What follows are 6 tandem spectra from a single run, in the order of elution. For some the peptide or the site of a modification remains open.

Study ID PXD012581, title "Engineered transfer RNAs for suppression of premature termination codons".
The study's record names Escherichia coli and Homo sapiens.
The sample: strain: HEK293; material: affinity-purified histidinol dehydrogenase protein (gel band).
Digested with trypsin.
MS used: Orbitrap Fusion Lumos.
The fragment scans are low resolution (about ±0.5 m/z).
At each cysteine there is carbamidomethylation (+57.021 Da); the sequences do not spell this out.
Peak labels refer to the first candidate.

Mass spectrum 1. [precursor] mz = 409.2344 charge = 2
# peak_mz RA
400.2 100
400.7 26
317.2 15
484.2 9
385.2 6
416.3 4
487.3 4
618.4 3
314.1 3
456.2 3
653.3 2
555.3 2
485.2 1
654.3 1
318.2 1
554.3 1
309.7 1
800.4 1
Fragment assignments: 317.2 y3 +AVK | 416.3 y4 +V | 487.3 y5 +A | 618.4 y6 +M | 314.1 b3-NH3 | 385.2 b4-NH3 | 484.2 b5-NH3 | 400.2 precursor-H2O^2 | 485.2 b5-NH3 isotope
Rank 1: QAMAVAVK, 99%
Backbone bonds with an ion: 4 of 7
From protein: Histidinol dehydrogenase (hisD, Q8X8T3)
Organism: Escherichia coli
Precursor neutral mass: 816.454 Da

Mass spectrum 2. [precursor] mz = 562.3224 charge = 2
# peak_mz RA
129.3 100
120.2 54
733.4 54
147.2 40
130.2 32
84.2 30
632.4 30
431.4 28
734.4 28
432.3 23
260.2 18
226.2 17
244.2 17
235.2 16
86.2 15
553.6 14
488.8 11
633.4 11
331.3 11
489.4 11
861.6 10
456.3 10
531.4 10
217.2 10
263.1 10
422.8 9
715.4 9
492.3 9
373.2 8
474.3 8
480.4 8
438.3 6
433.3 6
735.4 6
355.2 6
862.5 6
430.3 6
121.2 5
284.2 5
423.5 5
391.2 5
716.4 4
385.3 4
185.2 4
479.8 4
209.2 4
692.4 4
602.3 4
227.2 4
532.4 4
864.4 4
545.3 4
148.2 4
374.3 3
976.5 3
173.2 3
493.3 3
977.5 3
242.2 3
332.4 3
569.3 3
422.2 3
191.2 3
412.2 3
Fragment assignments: 147.2 y1 +K | 260.2 y2 +L | 331.3 y3 +A | 432.3 y4 +T | 531.4 y5 +V | 632.4 y6 +T | 733.4 y7 +T | 861.6 y8 +K | 431.4 y8^2 | 976.5 y9 +D | 488.8 y9^2 | 263.1 b2 +FD | 391.2 b3 +K | 492.3 b4 +T | 692.4 b6 +TV | 864.4 b8 +TA | 977.5 b9 +L | 242.2 y2-H2O | 715.4 y7-H2O | 373.2 b3-H2O | 474.3 b4-H2O | 235.2 a2 | 553.6 precursor-H2O^2 | 86.2 immonium L/I | 433.3 y4 isotope | 493.3 b4 isotope | 532.4 y5 isotope | 633.4 y6 isotope | 734.4 y7 isotope | 862.5 y8 isotope
Rank 1: FDKTTVTALK, 99%
Backbone bonds with an ion: 9 of 9
From protein: Histidinol dehydrogenase (hisD, Q8X8T3)
Organism: Escherichia coli
Precursor neutral mass: 1122.630 Da

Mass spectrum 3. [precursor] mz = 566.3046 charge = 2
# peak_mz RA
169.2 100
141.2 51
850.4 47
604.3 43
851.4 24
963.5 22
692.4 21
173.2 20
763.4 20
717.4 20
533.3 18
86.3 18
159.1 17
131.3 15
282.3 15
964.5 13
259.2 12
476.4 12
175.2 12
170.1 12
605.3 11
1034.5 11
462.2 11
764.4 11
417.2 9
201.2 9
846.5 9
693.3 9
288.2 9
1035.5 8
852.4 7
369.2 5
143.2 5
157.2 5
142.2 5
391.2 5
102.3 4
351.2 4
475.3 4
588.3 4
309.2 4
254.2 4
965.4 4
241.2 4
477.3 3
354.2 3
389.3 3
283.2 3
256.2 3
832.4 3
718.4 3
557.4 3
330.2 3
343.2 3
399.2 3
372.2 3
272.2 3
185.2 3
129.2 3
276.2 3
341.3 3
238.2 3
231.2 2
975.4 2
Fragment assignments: no ion series assigned
Rank 1: no reliable match
Precursor neutral mass: 1130.595 Da

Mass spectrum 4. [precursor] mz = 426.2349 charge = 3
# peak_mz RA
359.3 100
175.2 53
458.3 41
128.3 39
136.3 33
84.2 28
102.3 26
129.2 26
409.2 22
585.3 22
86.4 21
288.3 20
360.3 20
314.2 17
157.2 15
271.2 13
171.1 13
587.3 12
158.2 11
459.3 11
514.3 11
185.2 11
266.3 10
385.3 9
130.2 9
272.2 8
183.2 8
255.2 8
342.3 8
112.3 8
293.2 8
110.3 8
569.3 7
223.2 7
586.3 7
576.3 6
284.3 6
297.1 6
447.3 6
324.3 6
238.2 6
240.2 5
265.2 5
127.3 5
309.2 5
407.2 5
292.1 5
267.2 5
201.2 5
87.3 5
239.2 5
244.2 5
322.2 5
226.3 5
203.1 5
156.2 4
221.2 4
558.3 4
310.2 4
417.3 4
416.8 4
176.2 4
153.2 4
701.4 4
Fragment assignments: 175.2 y1 +R | 288.3 y2 +I | 385.3 y3 +P | 359.3 b4 | 157.2 y1-H2O | 271.2 y2-NH3 | 86.4 immonium L/I | 136.3 immonium Y | 360.3 b4 isotope
Rank 1: TASVADIYAPIR, 55% / RSQSQSWKLR at M+1, 10%
More than one peptide fits the precursor and some of the fragments.
Precursor neutral mass: 1275.683 Da

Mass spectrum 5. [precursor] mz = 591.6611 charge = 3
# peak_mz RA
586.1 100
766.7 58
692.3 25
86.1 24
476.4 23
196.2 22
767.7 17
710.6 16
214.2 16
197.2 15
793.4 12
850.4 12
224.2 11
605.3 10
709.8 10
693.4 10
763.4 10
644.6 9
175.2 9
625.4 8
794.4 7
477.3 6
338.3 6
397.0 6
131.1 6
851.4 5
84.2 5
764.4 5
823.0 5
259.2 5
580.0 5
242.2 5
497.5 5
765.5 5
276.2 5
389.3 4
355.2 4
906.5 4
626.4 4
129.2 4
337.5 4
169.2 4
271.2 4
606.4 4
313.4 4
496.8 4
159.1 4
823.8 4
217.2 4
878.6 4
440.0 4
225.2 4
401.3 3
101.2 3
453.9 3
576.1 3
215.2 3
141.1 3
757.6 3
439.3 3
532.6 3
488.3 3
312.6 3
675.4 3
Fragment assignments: 175.2 y1 +R | 276.2 y2 +T | 389.3 y3 +I | 476.4 y4 +S | 605.3 y5 +E | 692.3 y6 +S | 763.4 y7 +A | 850.4 y8 +S | 644.6 y12^2 | 709.8 y13^2 +M | 766.7 y14^2 +L | 823.0 y15^2 +L | 242.2 b2 +QL | 355.2 b3 +L | 259.2 y2-NH3 | 224.2 b2-H2O | 338.3 b3-NH3 | 625.4 b5-NH3 | 793.4 b7-NH3 | 101.2 a1 | 214.2 a2 | 586.1 precursor-H2O^3 | 86.1 immonium L/I | 477.3 y4 isotope | 606.4 y5 isotope | 626.4 b5-NH3 isotope | 693.4 y6 isotope | 764.4 y7 isotope | 794.4 b7-NH3 isotope | 851.4 y8 isotope
Rank 1: QLLMRPAISASESITR, 99%
Backbone bonds with an ion: 12 of 15
From protein: Histidinol dehydrogenase (hisD, Q8X8T3)
Organism: Escherichia coli
Precursor neutral mass: 1771.961 Da

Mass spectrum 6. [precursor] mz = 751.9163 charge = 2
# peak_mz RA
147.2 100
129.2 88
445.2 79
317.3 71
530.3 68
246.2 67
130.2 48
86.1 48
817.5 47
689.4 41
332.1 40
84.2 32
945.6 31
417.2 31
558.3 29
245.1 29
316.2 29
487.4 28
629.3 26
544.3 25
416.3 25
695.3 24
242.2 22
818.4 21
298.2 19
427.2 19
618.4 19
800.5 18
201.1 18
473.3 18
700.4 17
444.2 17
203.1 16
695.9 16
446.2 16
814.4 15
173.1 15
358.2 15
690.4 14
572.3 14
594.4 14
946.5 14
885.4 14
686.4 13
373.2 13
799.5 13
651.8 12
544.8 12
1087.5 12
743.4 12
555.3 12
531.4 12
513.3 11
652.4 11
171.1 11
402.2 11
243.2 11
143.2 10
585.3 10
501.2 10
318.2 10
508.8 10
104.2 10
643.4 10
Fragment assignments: 147.2 y1 +K | 246.2 y2 +V | 317.3 y3 +A | 416.3 y4 +V | 487.4 y5 +A | 618.4 y6 +M | 689.4 y7 +A | 817.5 y8 +Q | 945.6 y9 +K | 473.3 y9^2 | 201.1 b2 +LS | 316.2 b3 +D | 445.2 b4 +E | 558.3 b5 +L | 686.4 b6 +K | 814.4 b7 +Q | 885.4 b8 +A | 1087.5 b10 +MA | 129.2 y1-H2O | 800.5 y8-NH3 | 298.2 b3-H2O | 427.2 b4-H2O | 173.1 a2 | 417.2 a4 | 104.2 immonium M | 446.2 b4 isotope | 690.4 y7 isotope | 818.4 y8 isotope | 946.5 y9 isotope
Rank 1: LSDELKQAMAVAVK, 99%
Backbone bonds with an ion: 12 of 13
From protein: Histidinol dehydrogenase (hisD, Q8X8T3)
Organism: Escherichia coli
Precursor neutral mass: 1501.818 Da